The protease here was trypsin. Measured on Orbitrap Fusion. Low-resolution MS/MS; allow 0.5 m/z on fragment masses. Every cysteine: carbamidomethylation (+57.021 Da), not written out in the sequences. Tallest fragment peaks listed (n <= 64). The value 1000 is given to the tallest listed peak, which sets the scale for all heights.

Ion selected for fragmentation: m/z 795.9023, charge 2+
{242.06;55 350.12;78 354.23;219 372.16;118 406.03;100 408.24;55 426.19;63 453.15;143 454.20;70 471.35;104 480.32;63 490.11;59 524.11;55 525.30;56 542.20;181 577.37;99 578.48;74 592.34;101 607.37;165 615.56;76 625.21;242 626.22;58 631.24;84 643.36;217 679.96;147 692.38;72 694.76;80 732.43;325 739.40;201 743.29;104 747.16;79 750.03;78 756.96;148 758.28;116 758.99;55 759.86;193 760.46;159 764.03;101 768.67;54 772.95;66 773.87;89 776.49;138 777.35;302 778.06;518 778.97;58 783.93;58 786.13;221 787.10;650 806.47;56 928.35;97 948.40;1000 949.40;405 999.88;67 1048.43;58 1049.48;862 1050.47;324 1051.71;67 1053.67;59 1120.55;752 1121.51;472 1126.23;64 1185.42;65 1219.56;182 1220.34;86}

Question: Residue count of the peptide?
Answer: 17 residues.

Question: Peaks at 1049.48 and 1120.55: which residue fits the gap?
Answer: A residue mass of 71.04, that of alanine (A), matches the observed gap of 71.07.

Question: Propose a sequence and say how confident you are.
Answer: SVNAVATPTSASVDGSK
How sure: 0.99

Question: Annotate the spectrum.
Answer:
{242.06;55 [?] 350.12;78 [?] 354.23;219 [b(4)-H2O] 372.16;118 [b(4)] 406.03;100 [y(4)] 408.24;55 [?] 426.19;63 [y(9)++] 453.15;143 [b(5)-H2O] 454.20;70 [?] 471.35;104 [b(5)] 480.32;63 [?] 490.11;59 [?] 524.11;55 [b(6)-H2O] 525.30;56 [?] 542.20;181 [b(6)] 577.37;99 [?] 578.48;74 [?] 592.34;101 [y(6)] 607.37;165 [?] 615.56;76 [?] 625.21;242 [b(7)-H2O] 626.22;58 [?] 631.24;84 [?] 643.36;217 [b(7)] 679.96;147 [?] 692.38;72 [?] 694.76;80 [?] 732.43;325 [?] 739.40;201 [?] 743.29;104 [?] 747.16;79 [?] 750.03;78 [?] 756.96;148 [?] 758.28;116 [?] 758.99;55 [?] 759.86;193 [?] 760.46;159 [?] 764.03;101 [?] 768.67;54 [?] 772.95;66 [?] 773.87;89 [?] 776.49;138 [?] 777.35;302 [?] 778.06;518 [?] 778.97;58 [?] 783.93;58 [?] 786.13;221 [?] 787.10;650 [p-H2O++] 806.47;56 [?] 928.35;97 [b(10)] 948.40;1000 [y(10)] 949.40;405 [y(10) isotope] 999.88;67 [?] 1048.43;58 [?] 1049.48;862 [y(11)] 1050.47;324 [y(11) isotope] 1051.71;67 [?] 1053.67;59 [?] 1120.55;752 [y(12)] 1121.51;472 [y(12) isotope] 1126.23;64 [?] 1185.42;65 [?] 1219.56;182 [y(13)] 1220.34;86 [?]}

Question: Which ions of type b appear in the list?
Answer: b4, b5, b6, b7 and b10.